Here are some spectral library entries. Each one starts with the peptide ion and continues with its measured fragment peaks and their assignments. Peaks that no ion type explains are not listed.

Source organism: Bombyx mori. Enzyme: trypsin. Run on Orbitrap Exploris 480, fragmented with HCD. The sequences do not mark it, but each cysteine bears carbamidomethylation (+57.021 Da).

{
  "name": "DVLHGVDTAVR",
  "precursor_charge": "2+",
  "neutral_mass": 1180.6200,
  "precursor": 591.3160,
  "peakList": {"158.092": [0.06, "y1-NH3"],"175.120": [0.48, "y1"],"187.108": [0.32, "a2"],"215.103": [0.29, "b2"],"427.729": [0.72, "y8 2+"],"446.273": [0.23, "y4"],"465.244": [0.06, "b4"],"484.271": [0.08, "y9 2+"],"561.305": [0.12, "y5"],"582.809": [0.08, "p-NH3 2+"],"583.305": [0.09, "p-NH3 2+ isotope"],"660.370": [0.15, "y6"],"717.390": [1.00, "y7"],"854.450": [0.43, "y8"]}
}
Certainty: 99%